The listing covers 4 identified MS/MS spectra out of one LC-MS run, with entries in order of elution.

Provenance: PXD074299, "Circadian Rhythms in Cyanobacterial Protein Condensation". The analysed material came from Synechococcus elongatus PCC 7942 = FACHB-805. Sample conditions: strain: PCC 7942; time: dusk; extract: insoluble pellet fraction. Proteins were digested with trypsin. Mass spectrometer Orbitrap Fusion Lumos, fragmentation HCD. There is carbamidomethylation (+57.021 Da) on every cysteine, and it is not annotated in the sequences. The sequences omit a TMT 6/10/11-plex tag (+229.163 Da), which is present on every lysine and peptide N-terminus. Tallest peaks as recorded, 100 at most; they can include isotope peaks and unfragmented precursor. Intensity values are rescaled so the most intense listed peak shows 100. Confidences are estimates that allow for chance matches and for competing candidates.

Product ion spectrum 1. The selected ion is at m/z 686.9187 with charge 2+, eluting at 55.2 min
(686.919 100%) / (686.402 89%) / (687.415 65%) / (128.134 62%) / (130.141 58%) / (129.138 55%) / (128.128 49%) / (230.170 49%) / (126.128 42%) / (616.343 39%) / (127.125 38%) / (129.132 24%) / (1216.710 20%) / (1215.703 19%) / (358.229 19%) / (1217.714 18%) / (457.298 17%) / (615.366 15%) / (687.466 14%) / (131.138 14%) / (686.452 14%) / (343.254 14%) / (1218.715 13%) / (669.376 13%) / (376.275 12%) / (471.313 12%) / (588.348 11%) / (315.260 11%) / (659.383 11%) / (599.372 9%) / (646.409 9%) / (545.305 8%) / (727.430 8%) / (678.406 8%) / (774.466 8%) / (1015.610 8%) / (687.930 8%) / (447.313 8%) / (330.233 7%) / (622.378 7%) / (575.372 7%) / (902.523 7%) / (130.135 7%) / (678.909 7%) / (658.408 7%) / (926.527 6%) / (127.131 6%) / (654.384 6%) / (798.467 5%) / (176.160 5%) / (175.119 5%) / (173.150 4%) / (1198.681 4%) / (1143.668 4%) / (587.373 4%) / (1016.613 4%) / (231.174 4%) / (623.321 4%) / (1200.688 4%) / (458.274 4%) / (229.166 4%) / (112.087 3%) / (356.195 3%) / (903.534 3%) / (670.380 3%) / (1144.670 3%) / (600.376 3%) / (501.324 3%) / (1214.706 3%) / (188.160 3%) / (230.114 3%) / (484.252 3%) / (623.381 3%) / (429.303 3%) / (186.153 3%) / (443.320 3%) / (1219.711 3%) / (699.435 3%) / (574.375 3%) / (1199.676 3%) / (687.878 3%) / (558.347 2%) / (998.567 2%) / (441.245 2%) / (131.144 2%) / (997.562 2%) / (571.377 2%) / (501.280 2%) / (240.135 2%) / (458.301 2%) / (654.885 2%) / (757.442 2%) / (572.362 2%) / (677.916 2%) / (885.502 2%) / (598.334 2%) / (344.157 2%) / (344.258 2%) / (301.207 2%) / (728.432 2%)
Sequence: QLQQAQAK
Probability: 99%
Lower-ranked matches: none close
Formula: C54[13C]8H107N15[15N]2O17 | Monoisotopic mass: 1371.8240 Da | Order taken from the database: none
Peak identities: precursor 2+ at 686.919, precursor 2+ 13C at 687.415, tag reporter at 128.134, tag reporter at 130.141, tag reporter at 129.138, tag reporter at 128.128, tag ion at 230.170, tag reporter at 126.128, tag reporter at 127.125, tag reporter at 129.132, b1 at 358.229, tag reporter at 131.138, y1 at 376.275, b2 at 471.313, b3 at 599.372, y4 at 646.409, b4 at 727.430, precursor-NH3 2+ at 678.406, y5 at 774.466, y7 at 1015.610, y2 at 447.313, a1 at 330.233, y3 at 575.372, y6 at 902.523, tag reporter at 130.135, precursor-NH3 2+ 13C at 678.909, b6 at 926.527, tag reporter at 127.131, b5 at 798.467, y7 13C at 1016.613, tag ion 13C at 231.174, y6 13C at 903.534, b3 13C at 600.376, y2-H2O at 429.303, a2 at 443.320, a4 at 699.435, y3-NH3 at 558.347, b7 13C at 998.567, internal LQQA at 441.245, tag reporter at 131.144, b7 at 997.562, a3 at 571.377, y5-NH3 at 757.442, precursor-H2O 2+ at 677.916, y6-NH3 at 885.502, b4 13C at 728.432

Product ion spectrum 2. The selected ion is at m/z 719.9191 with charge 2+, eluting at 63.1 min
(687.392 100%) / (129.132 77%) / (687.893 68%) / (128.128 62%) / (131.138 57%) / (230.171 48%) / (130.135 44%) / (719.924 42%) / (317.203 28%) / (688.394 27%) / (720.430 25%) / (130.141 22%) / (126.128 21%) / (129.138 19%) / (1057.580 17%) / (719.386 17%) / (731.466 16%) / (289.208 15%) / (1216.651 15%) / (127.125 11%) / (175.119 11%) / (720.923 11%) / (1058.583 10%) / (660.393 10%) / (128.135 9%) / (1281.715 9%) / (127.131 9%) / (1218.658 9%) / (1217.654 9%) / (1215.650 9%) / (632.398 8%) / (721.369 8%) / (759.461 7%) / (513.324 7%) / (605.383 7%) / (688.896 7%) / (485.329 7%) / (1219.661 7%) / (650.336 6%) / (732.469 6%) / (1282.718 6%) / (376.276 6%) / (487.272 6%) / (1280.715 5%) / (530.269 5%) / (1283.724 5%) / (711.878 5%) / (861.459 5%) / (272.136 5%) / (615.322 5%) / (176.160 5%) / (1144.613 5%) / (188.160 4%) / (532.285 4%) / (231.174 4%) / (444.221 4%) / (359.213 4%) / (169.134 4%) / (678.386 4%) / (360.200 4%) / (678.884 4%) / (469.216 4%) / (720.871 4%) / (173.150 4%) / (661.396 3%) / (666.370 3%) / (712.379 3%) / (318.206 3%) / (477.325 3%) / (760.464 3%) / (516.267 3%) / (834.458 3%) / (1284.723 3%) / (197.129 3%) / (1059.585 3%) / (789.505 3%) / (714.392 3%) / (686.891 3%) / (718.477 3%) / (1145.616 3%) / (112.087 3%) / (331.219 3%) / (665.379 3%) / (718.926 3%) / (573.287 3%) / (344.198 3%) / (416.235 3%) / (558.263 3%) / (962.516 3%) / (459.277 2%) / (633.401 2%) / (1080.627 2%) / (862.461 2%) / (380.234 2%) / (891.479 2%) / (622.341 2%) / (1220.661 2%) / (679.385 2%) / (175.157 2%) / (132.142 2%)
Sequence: EGAYALGATK
Probability: 90%
Lower-ranked matches: none close
Formula: C59[13C]8H109N13[15N]2O19 | Monoisotopic mass: 1437.8233 Da | Order taken from the database: A5-L6
Peak identities: tag reporter at 129.132, tag reporter at 128.128, tag reporter at 131.138, tag ion at 230.171, tag reporter at 130.135, precursor 2+ at 719.924, precursor 2+ 13C at 720.430, tag reporter at 130.141, tag reporter at 126.128, tag reporter at 129.138, tag reporter at 127.125, precursor 2+ 13C2 at 720.923, tag reporter at 128.135, tag reporter at 127.131, y4 at 605.383, b4 at 650.336, y1 at 376.276, b3 at 487.272, tag ion 13C at 231.174, b1 at 359.213, y2 at 477.325, b6 at 834.458, y6 at 789.505, a1 at 331.219, b2 at 416.235, b8 at 962.516, a3 at 459.277, y9 at 1080.627, b7 at 891.479, a4 at 622.341, tag reporter 13C at 132.142

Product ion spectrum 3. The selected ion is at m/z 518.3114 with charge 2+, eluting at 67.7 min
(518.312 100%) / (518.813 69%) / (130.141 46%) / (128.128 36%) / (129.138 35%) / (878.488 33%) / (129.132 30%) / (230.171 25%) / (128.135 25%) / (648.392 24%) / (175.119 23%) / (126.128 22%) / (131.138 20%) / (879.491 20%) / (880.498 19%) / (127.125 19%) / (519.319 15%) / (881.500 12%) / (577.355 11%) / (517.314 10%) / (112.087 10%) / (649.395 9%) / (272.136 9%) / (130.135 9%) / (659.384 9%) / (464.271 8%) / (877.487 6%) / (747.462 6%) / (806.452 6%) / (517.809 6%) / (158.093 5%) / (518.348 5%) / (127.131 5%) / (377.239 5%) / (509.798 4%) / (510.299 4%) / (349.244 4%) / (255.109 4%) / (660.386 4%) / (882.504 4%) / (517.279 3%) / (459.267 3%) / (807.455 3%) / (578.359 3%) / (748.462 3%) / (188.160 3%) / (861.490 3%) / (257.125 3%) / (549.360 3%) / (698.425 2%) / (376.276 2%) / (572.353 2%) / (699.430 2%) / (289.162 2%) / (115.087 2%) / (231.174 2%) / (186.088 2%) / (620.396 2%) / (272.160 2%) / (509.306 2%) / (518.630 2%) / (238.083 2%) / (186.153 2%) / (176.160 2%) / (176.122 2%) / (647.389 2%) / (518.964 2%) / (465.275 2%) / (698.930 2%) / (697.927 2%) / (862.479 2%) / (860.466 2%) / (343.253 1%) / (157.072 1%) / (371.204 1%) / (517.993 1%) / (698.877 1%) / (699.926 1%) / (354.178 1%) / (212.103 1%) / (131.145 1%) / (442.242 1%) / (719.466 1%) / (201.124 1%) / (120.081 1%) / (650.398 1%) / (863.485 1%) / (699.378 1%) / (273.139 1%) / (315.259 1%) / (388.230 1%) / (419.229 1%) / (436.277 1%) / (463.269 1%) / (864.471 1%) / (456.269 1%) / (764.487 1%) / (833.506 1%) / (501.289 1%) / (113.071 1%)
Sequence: FSLAVNR
Probability: 99%
Lower-ranked matches: none close
Formula: C44[13C]4H79N12[15N]O12 | Monoisotopic mass: 1034.6076 Da | Order taken from the database: none
Peak identities: precursor 2+ at 518.312, precursor 2+ 13C at 518.813, tag reporter at 130.141, tag reporter at 128.128, tag reporter at 129.138, tag reporter at 129.132, tag ion at 230.171, tag reporter at 128.135, b4 at 648.392, y1 at 175.119, tag reporter at 126.128, tag reporter at 131.138, tag reporter at 127.125, precursor 2+ 13C2 at 519.319, b3 at 577.355, immonium R-NH3 at 112.087, b4 13C at 649.395, y2-NH3 at 272.136, tag reporter at 130.135, y6 at 659.384, b2 at 464.271, b5 at 747.462, y1-NH3 at 158.093, tag reporter at 127.131, b1 at 377.239, precursor-NH3 2+ at 509.798, precursor-NH3 2+ 13C at 510.299, a1 at 349.244, y6 13C at 660.386, y4 at 459.267, b3 13C at 578.359, b5 13C at 748.462, a3 at 549.360, y5 at 572.353, y2 at 289.162, tag ion 13C at 231.174, a4 at 620.396, internal SLA at 272.160, precursor-H2O 2+ at 509.306, y1 13C at 176.122, b2 13C at 465.275, y3-NH3 at 371.204, tag reporter at 131.145, y4-NH3 at 442.242, a5 at 719.466, internal SL at 201.124, immonium F at 120.081, b4 13C2 at 650.398, y2-NH3 13C at 273.139, y3 at 388.230, a2 at 436.277

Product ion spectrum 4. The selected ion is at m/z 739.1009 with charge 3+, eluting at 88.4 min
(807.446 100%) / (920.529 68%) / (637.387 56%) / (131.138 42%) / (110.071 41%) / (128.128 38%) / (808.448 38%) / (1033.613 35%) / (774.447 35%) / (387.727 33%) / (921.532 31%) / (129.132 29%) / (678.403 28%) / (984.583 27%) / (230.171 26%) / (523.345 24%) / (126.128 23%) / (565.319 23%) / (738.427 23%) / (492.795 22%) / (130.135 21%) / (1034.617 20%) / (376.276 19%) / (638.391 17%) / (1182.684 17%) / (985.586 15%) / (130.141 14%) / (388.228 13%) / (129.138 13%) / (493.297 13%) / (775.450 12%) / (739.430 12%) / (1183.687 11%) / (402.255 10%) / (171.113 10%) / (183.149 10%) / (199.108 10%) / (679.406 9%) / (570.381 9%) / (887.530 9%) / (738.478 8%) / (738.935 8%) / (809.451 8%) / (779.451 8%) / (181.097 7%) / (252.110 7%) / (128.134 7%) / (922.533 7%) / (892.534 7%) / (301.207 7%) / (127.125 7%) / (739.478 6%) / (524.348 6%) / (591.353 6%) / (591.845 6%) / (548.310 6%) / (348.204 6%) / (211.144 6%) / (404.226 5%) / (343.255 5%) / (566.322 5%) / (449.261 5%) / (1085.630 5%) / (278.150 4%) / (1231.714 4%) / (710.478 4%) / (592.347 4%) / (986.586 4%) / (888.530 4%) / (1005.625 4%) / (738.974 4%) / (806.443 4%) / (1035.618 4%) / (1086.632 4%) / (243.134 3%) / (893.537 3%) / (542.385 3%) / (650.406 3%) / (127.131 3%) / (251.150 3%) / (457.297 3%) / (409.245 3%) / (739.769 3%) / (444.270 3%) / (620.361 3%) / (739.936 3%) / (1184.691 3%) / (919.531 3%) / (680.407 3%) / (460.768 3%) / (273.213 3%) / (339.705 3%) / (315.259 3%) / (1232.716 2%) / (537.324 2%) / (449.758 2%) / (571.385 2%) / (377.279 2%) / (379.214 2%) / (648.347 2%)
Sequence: ATYLELLPTPLHNFK
Probability: 99%
Lower-ranked matches: none close
Formula: C100[13C]8H169N21[15N]2O26 | Monoisotopic mass: 2214.2818 Da | From protein: Type 2 NADH dehydrogenase (Synpcc7942_0198, Q31RT9) | Order taken from the database: none
Peak identities: b5 at 807.446, b6 at 920.529, y3 at 637.387, tag reporter at 131.138, immonium H at 110.071, tag reporter at 128.128, b5 13C at 808.448, b7 at 1033.613, y4 at 774.447, y4 2+ at 387.727, b6 13C at 921.532, tag reporter at 129.132, b4 at 678.403, y6 at 984.583, tag ion at 230.171, y2 at 523.345, tag reporter at 126.128, b3 at 565.319, y6 2+ at 492.795, tag reporter at 130.135, b7 13C at 1034.617, y1 at 376.276, y3 13C at 638.391, y8 at 1182.684, y6 13C at 985.586, tag reporter at 130.141, y4 2+ 13C at 388.228, tag reporter at 129.138, y6 2+ 13C at 493.297, y4 13C at 775.450, y8 13C at 1183.687, b2 at 402.255, internal PT-CO at 171.113, internal LP-CO at 183.149, internal PT at 199.108, b4 13C at 679.406, y5 at 887.530, b5 13C2 at 809.451, a5 at 779.451, internal PT-H2O at 181.097, internal HN at 252.110, tag reporter at 128.134, b6 13C2 at 922.533, a6 at 892.534, b1 at 301.207, tag reporter at 127.125, y2 13C at 524.348, y8 2+ at 591.845, internal PLH at 348.204, internal LP at 211.144, b3 13C at 566.322, y7 at 1085.630, b9 at 1231.714, y8 2+ 13C at 592.347, y6 13C2 at 986.586, y5 13C at 888.530, a7 at 1005.625, b7 13C2 at 1035.618, y7 13C at 1086.632, internal LE at 243.134, a6 13C at 893.537, a4 at 650.406, tag reporter at 127.131, internal LH at 251.150, internal LPTP at 409.245, y5 2+ at 444.270, y3-NH3 at 620.361, y8 13C2 at 1184.691, b4 13C2 at 680.407, a1 at 273.213, b9 13C at 1232.716, a3 at 537.324, y1 13C at 377.279, y4-NH3 2+ at 379.214